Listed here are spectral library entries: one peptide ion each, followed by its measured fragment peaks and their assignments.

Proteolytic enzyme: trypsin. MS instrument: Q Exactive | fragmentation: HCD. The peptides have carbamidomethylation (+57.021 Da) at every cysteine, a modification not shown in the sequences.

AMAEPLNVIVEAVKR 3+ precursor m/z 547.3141
1) 114.181 -- 2
2) 120.081 -- 2
3) 127.087 -- 91
4) 129.102 -- 2
5) 143.118 -- 5 [int(AV-CO)]
6) 155.081 -- 4
7) 171.113 -- 2 [int(AV)]
8) 173.092 -- 12 [int(AE-CO)]
9) 175.079 -- 2
10) 175.090 -- 74 [a2]
11) 175.119 -- 11 [y1]
12) 183.149 -- 20 [int(PL-CO)]
13) 184.061 -- 1
14) 185.165 -- 2
15) 186.059 -- 2
16) 186.124 -- 3 [int(NV-CO)]
17) 201.087 -- 16 [int(AE)]
18) 203.071 -- 1
19) 203.085 -- 54 [b2]
20) 211.144 -- 14 [int(PL)]
21) 214.118 -- 4 [int(NV)]
22) 228.134 -- 3 [int(LN)]
23) 272.124 -- 2
24) 274.122 -- 16 [b3]
25) 294.182 -- 1
26) 298.140 -- 5 [int(AEP)]
27) 303.214 -- 4 [y2]
28) 325.187 -- 25 [int(PLN)]
29) 327.202 -- 3 [int(LNV)]
30) 332.127 -- 3 [int(MAE)]
31) 351.219 -- 2 [y6++]
32) 375.169 -- 3 [a4]
33) 396.261 -- 10
34) 402.282 -- 3 [y3]
35) 403.166 -- 4 [b4]
36) 407.761 -- 3 [y7++]
37) 408.221 -- 1
38) 411.223 -- 2 [int(AEPL)]
39) 413.259 -- 7
40) 424.255 -- 20 [int(PLNV)]
41) 436.219 -- 3
42) 457.294 -- 2 [y8++]
43) 473.319 -- 10 [y4]
44) 492.317 -- 2
45) 508.243 -- 2
46) 509.347 -- 1
47) 514.317 -- 13 [y9++]
48) 520.312 -- 2
49) 525.267 -- 2
50) 535.288 -- 6
51) 537.341 -- 6 [int(PLNVI)]
52) 570.861 -- 6 [y10++]
53) 576.344 -- 2
54) 602.362 -- 21 [y5]
55) 607.310 -- 2
56) 610.378 -- 2 [y11-H2O++]
57) 610.876 -- 6 [y11-NH3++]
58) 619.385 -- 100 [y11++]
59) 624.335 -- 4
60) 636.407 -- 2 [int(PLNVIV)]
61) 674.900 -- 12 [y12-H2O++]
62) 683.907 -- 6 [y12++]
63) 701.429 -- 48 [y6]
64) 701.914 -- 1
65) 711.412 -- 2
66) 719.426 -- 15 [y13++]
67) 737.426 -- 1
68) 765.448 -- 1
69) 797.488 -- 2 [y7-NH3]
70) 814.514 -- 56 [y7]
71) 826.409 -- 2 [b8]
72) 913.583 -- 17 [y8]
73) 922.449 -- 4
74) 1010.604 -- 2 [y9-NH3]
75) 1027.626 -- 36 [y9]
76) 1140.709 -- 6 [y10]
77) 1151.683 -- 3
78) 1237.760 -- 8 [y11]
How sure: 0.99

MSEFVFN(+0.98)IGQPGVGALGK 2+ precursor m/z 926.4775
1) 129.103 -- 7 [y1-H2O]
2) 136.076 -- 12
3) 147.113 -- 5 [y1]
4) 171.113 -- 3
5) 173.129 -- 5
6) 175.119 -- 11
7) 185.129 -- 3
8) 185.165 -- 3
9) 201.123 -- 8
10) 204.135 -- 3 [y2]
11) 211.144 -- 3
12) 213.160 -- 6
13) 215.139 -- 3
14) 226.155 -- 4
15) 242.151 -- 3
16) 244.166 -- 29
17) 262.150 -- 3
18) 263.139 -- 7
19) 272.124 -- 3
20) 284.197 -- 6
21) 300.157 -- 3
22) 301.118 -- 6
23) 330.111 -- 5 [b3-H2O]
24) 348.122 -- 5 [b3]
25) 355.235 -- 3
26) 364.150 -- 6
27) 371.194 -- 5
28) 385.209 -- 6
29) 407.230 -- 7
30) 442.228 -- 3
31) 445.272 -- 5 [y5]
32) 456.285 -- 4
33) 463.220 -- 4
34) 466.260 -- 3
35) 467.196 -- 3 [a4]
36) 484.278 -- 8
37) 495.192 -- 6 [b4]
38) 498.290 -- 3
39) 541.301 -- 6
40) 552.344 -- 4
41) 554.315 -- 5
42) 555.313 -- 9
43) 566.271 -- 3
44) 575.832 -- 5
45) 583.352 -- 4
46) 594.260 -- 4 [b5]
47) 597.364 -- 4
48) 626.387 -- 4
49) 649.376 -- 3
50) 654.383 -- 18
51) 668.403 -- 3
52) 671.421 -- 3
53) 698.422 -- 28 [y8]
54) 701.360 -- 3
55) 716.845 -- 13
56) 717.346 -- 13
57) 746.419 -- 4
58) 758.339 -- 4
59) 759.387 -- 3
60) 759.893 -- 3
61) 767.472 -- 5
62) 773.388 -- 4
63) 786.451 -- 3
64) 809.417 -- 4
65) 824.985 -- 6
66) 850.924 -- 5
67) 874.471 -- 4
68) 883.502 -- 17 [y10]
69) 887.498 -- 8
70) 942.504 -- 3
71) 946.996 -- 4
72) 965.444 -- 4
73) 986.562 -- 6
74) 996.588 -- 6 [y11]
75) 1011.020 -- 4
76) 1037.573 -- 4
77) 1057.600 -- 4
78) 1064.509 -- 4
79) 1067.579 -- 3
80) 1075.544 -- 5
81) 1084.611 -- 100
82) 1111.615 -- 8 [y12]
83) 1131.579 -- 3
84) 1132.084 -- 6
85) 1150.667 -- 4
86) 1158.666 -- 5
87) 1159.646 -- 4
88) 1197.705 -- 7
89) 1229.689 -- 6
90) 1254.719 -- 26
91) 1258.681 -- 15 [y13]
92) 1297.724 -- 4
93) 1298.744 -- 3
94) 1357.747 -- 4 [y14]
95) 1367.811 -- 8
96) 1444.808 -- 7
97) 1496.854 -- 3
98) 1532.715 -- 5
99) 1579.884 -- 5
100) 1607.858 -- 14
How sure: 0.99

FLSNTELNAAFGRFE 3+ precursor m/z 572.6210
1) 120.081 -- 58 [immonium F]
2) 130.050 -- 1 [y1-H2O]
3) 136.076 -- 2
4) 141.066 -- 1
5) 143.081 -- 1 [int(AA)]
6) 148.061 -- 2 [y1]
7) 158.092 -- 4 [int(NA-CO)]
8) 173.129 -- 2 [int(LS-CO)]
9) 175.119 -- 5
10) 186.087 -- 4 [int(NA)]
11) 191.118 -- 4 [int(AF-CO)]
12) 197.103 -- 2
13) 197.128 -- 1
14) 198.087 -- 1 [int(NT-H2O)]
15) 201.123 -- 2 [int(LS)]
16) 202.082 -- 4 [int(SN)]
17) 214.129 -- 2 [int(GR)]
18) 216.098 -- 2 [int(NT)]
19) 219.112 -- 2 [int(AF)]
20) 228.134 -- 8 [int(LN)]
21) 231.097 -- 2 [int(TE)]
22) 233.165 -- 26 [a2]
23) 254.150 -- 3
24) 257.124 -- 2 [int(NAA)]
25) 261.160 -- 10 [b2]
26) 285.118 -- 3 [int(SNT-H2O)]
27) 295.129 -- 4 [y2]
28) 299.171 -- 2 [int(LNA)]
29) 303.130 -- 3 [int(SNT)]
30) 321.155 -- 2
31) 325.186 -- 1
32) 328.163 -- 11 [y5++]
33) 337.660 -- 2
34) 344.171 -- 4
35) 346.666 -- 2
36) 348.192 -- 2 [b3]
37) 353.182 -- 1
38) 361.198 -- 5 [int(FGR)]
39) 371.697 -- 1
40) 403.207 -- 1
41) 414.161 -- 5
42) 415.155 -- 1
43) 432.174 -- 3 [int(SNTE)]
44) 432.235 -- 2 [int(AFGR)]
45) 434.202 -- 2 [y3-NH3]
46) 444.223 -- 1 [b4-H2O]
47) 451.229 -- 3 [y3]
48) 452.224 -- 1
49) 458.226 -- 1 [int(NTEL)]
50) 460.229 -- 2
51) 462.235 -- 2 [b4]
52) 473.232 -- 2
53) 480.269 -- 1
54) 486.742 -- 1
55) 491.235 -- 2
56) 495.748 -- 3
57) 508.252 -- 55 [y4]
58) 510.251 -- 2
59) 526.275 -- 2
60) 527.242 -- 3
61) 529.256 -- 2
62) 545.268 -- 5 [b5-H2O]
63) 546.264 -- 2
64) 555.254 -- 1
65) 561.230 -- 1
66) 563.282 -- 3 [b5]
67) 637.303 -- 1 [y5-H2O]
68) 638.292 -- 2 [y5-NH3]
69) 647.303 -- 2
70) 655.319 -- 100 [y5]
71) 664.330 -- 1 [a6]
72) 674.313 -- 7 [b6-H2O]
73) 675.303 -- 6 [b6-NH3]
74) 692.325 -- 11 [b6]
75) 695.297 -- 1
76) 712.325 -- 2
77) 713.316 -- 2
78) 726.356 -- 50 [y6]
79) 730.336 -- 7
80) 770.369 -- 2
81) 787.397 -- 4 [b7-H2O]
82) 788.380 -- 6 [b7-NH3]
83) 797.394 -- 19 [y7]
84) 805.407 -- 5 [b7]
85) 807.377 -- 2
86) 884.415 -- 1
87) 885.405 -- 2
88) 894.408 -- 3 [y8-NH3]
89) 901.441 -- 2 [b8-H2O]
90) 902.430 -- 6 [b8-NH3]
91) 911.437 -- 14 [y8]
92) 919.450 -- 6 [b8]
93) 922.407 -- 1
94) 956.447 -- 1
95) 973.469 -- 2 [b9-NH3]
96) 990.485 -- 4 [b9]
97) 1007.495 -- 2 [y9-NH3]
98) 1024.521 -- 5 [y9]
99) 1044.507 -- 2 [b10-NH3]
100) 1153.560 -- 1 [y10]
How sure: 0.99